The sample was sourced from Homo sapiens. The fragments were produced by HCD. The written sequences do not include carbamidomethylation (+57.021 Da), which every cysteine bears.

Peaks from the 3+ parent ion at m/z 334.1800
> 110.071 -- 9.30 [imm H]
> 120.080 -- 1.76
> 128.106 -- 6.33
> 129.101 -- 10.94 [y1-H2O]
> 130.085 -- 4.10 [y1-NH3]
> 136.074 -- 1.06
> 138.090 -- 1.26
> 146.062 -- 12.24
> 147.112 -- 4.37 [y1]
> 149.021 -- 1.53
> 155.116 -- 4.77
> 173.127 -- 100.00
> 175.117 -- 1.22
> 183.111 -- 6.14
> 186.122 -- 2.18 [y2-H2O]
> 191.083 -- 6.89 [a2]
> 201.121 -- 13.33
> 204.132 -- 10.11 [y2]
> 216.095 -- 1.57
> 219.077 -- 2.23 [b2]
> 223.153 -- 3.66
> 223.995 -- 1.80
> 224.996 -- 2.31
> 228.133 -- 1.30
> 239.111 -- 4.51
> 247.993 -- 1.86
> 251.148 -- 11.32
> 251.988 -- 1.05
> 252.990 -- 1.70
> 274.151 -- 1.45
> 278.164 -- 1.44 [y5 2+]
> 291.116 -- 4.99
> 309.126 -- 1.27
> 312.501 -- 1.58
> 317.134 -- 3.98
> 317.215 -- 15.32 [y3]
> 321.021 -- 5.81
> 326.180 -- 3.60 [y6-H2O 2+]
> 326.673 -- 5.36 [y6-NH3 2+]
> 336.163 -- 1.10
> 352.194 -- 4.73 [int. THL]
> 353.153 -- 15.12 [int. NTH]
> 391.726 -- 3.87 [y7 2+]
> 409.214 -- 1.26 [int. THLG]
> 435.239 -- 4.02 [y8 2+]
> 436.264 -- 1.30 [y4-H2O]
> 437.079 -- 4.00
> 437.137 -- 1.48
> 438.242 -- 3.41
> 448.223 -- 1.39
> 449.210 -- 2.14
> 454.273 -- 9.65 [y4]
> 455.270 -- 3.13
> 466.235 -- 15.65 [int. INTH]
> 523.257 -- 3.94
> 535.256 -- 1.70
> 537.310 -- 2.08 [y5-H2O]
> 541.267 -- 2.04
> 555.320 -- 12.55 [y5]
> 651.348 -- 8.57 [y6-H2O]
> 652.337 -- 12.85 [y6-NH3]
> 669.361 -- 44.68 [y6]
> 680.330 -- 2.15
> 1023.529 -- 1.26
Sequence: MSINTHLGK - high
Mods: none
Explained intensity: 48%
Backbone bonds with an ion: 8 of 8
Observed mass: 999.518 Da